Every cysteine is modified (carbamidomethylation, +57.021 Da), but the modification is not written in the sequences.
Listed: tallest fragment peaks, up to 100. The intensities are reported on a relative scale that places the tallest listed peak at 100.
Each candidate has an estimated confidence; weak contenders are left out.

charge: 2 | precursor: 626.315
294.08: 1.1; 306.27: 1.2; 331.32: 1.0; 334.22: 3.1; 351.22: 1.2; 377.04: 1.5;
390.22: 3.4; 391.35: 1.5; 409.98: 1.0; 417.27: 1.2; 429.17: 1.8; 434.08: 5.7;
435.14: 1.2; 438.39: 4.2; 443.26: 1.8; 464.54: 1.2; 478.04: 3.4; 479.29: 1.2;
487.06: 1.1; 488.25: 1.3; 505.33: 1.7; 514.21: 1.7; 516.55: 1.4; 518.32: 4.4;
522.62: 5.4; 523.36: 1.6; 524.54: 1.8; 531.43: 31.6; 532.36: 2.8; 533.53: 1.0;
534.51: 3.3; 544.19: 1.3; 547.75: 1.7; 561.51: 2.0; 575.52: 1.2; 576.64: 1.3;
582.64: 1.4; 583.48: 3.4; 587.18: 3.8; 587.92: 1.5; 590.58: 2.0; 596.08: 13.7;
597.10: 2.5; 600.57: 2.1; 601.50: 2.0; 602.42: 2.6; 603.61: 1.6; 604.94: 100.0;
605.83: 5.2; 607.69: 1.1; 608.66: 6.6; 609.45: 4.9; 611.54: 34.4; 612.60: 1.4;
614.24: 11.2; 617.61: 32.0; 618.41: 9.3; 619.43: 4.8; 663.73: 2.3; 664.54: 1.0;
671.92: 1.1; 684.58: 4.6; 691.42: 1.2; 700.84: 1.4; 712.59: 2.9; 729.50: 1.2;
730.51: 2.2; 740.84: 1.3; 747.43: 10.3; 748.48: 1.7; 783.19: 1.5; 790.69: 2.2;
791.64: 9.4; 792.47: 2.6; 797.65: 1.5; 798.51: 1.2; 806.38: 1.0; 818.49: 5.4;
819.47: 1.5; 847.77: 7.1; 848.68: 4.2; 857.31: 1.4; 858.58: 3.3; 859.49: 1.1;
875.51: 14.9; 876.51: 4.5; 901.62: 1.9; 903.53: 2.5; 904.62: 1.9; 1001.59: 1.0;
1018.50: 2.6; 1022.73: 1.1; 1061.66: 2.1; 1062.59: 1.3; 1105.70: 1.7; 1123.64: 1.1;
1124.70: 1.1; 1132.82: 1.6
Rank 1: (carb)-FWGAQTQRSK (probable)
Calculated monoisotopic mass: 1250.6156 Da
Intensity explained: 28%
Bond coverage: 7 of 9
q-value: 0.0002
Organism: Bacillus subtilis
Marked peaks: y3 (390.22), b3 (434.08), b3 M+1 (435.14), y8++ (438.39), y4 (518.32), y9++ (531.43), y5-NH3 (602.42), prec-H2O++ (617.61), y6-NH3 (730.51), y6 (747.43), y6 M+1 (748.48), y7 (818.49), y7 M+1 (819.47), y8 (875.51), y8 M+1 (876.51), b8 (1018.50), y9 (1061.66), y9 M+1 (1062.59)

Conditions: The sample analysed here came from Bacillus subtilis subsp. subtilis str. 168. Cells sonicated; optional small-protein enrichment on 8.5 nm pore styrene-divinylbenzene resin; TCEP/iodoacetamide; digestion with trypsin, Lys-C or Arg-C (RapiGest in main experiment); C18 tips; nanoLC C18 20 cm; top20 CID on Orbitrap Elite or top10 HCD on Q Exactive. Conditions of this sample: strain: 168 trp+; material: cells; extract: Lys-C digest; method: LTQ Orbitrap Elite, CID. Enzyme: trypsin. How were the ions fragmented? By CID. The fragment scans are low resolution (about ±0.5 m/z).